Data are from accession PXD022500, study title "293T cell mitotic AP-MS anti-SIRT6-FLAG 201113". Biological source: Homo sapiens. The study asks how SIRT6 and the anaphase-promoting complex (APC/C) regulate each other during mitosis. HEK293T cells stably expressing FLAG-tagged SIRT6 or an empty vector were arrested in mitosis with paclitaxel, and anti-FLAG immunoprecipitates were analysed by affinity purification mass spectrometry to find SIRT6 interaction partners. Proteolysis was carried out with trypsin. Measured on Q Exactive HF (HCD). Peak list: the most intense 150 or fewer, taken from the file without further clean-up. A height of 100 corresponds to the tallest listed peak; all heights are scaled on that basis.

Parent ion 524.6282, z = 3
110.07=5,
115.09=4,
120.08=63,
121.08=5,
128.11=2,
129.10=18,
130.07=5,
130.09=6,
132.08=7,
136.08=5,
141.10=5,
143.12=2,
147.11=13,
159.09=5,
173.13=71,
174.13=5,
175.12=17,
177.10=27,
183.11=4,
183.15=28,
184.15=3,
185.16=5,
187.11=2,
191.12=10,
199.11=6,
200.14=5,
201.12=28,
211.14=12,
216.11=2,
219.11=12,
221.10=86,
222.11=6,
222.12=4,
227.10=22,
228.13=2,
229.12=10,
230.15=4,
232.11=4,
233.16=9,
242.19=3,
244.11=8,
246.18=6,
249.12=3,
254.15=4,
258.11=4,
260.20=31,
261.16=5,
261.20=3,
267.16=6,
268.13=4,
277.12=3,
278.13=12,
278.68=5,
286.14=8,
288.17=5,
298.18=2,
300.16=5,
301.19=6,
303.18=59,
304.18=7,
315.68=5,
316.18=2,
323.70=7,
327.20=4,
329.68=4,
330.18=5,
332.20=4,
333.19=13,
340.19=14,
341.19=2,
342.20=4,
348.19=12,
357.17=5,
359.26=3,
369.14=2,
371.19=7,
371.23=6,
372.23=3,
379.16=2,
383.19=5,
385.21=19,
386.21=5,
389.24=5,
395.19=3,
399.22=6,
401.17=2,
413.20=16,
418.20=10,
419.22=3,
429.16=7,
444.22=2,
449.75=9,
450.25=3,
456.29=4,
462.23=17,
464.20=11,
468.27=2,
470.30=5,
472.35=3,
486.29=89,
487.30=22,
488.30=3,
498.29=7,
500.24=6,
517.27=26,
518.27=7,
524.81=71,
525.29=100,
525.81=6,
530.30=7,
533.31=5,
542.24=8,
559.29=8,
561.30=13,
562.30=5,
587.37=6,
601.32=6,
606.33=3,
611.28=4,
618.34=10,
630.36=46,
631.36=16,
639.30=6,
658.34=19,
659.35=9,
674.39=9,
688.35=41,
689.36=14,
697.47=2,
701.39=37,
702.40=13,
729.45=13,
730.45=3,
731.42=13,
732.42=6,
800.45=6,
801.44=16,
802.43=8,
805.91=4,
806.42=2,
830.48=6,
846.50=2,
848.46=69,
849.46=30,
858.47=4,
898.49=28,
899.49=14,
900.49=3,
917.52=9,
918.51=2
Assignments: 486.29 -> y_4, 120.08 -> imm. F, 688.35 -> y_6, 260.20 -> y_2, 898.49 -> y_8, 177.10 -> a_1, 487.30 -> y_4 iso1, 129.10 -> y_1-H2O, 462.23 -> b_3, 801.44 -> y_7, 413.20 -> int. PISD, 340.19 -> int. PEL, 689.36 -> y_6 iso1, 899.49 -> y_8 iso1, 561.30 -> b_4, 147.11 -> y_1, 333.19 -> b_2, 449.75 -> y_8^2, 674.39 -> b_5, 429.16 -> int. SDPE, 601.32 -> y_5, 130.09 -> y_1-NH3, 371.23 -> y_3-H2O, 639.30 -> int. PISDPE, 470.30 -> int. KEVI, 121.08 -> imm. F iso1, 533.31 -> a_4, 389.24 -> y_3, 562.30 -> b_4 iso1, 342.20 -> int. EVI, 242.19 -> y_2-H2O, 261.20 -> y_2 iso1, 488.30 -> y_4 iso2, 450.25 -> y_8^2 iso1, 341.19 -> int. PEL iso1, 298.18 -> int. PIS, 444.22 -> b_3-H2O
Hits:
- (cam)-FKEVIPISDPELK - 60%
- FK(cam)EVIPISDPELK - 15%
The peaks do not settle the modification site.